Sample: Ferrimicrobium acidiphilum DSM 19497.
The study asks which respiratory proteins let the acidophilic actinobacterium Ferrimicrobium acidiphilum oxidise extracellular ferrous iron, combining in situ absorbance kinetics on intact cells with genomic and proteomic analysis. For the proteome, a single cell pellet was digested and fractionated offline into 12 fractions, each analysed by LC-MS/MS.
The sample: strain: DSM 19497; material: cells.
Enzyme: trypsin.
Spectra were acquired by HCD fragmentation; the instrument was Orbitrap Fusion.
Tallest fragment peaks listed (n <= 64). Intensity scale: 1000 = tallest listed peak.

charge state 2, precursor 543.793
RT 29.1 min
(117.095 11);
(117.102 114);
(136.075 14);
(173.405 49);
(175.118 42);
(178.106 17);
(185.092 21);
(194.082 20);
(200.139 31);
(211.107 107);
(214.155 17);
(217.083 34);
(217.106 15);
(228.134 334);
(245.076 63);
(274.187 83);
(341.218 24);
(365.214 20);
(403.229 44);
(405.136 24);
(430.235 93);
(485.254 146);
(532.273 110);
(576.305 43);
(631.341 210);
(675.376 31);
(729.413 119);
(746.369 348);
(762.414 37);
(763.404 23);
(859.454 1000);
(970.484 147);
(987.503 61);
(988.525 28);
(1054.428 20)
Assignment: VQLN(+0.98)VEEVR (confident, 99%)
PTMs: deamidation on N4
Elemental formula: C46H79N13O17
Calculated mass: 1085.5717 Da
Explained intensity: 79%
Backbone bonds with an ion: 8 of 8
Protein match: Small ribosomal subunit protein uS3 (rpsC, A0A0D8FWT4)
Location: 99-107
Matched peaks: 175.12 [y1], 200.14 [a2], 211.11 [b2-NH3], 228.13 [b2], 274.19 [y2], 341.22 [b3], 403.23 [y3], 430.24 [y7^2], 485.25 [y8-H2O^2], 532.27 [y4], 631.34 [y5], 746.37 [y6], 859.45 [y7], 970.48 [y8-NH3], 987.50 [y8]